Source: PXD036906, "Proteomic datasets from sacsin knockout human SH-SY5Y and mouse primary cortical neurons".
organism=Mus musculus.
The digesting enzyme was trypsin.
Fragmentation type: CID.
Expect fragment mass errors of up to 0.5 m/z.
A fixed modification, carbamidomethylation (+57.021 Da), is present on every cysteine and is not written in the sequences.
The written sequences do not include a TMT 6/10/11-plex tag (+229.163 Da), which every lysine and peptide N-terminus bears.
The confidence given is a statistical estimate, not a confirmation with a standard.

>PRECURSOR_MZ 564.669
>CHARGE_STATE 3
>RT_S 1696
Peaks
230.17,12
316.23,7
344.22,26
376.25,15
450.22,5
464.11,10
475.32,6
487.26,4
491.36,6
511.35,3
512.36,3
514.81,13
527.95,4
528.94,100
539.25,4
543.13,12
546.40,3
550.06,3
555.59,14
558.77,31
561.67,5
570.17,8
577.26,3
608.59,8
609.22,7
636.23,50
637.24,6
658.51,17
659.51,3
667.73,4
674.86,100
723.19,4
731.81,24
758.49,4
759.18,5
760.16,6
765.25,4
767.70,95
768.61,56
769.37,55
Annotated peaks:
376.25 → y1
539.25 → y2
636.23 → y3
765.25 → y4
674.86 → y7++
344.22 → b1
570.17 → b3
464.11 → b4++
528.94 → b5++
577.26 → b6++
316.23 → a1
558.77 → parent-H2O+++
637.24 → y3 isotope
Rank 1: NPEKEPYK
Confidence: 99%
Modified residues: only the fixed ones; Elemental formula: C69[13C]12H129N14[15N]3O21; Calculated mass: 1690.9863 Da; Bonds covered: 6 of 7; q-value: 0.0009; Taxon: Mus musculus; Observed mass: 1690.985 Da; Stretches of unproven order: P2-E3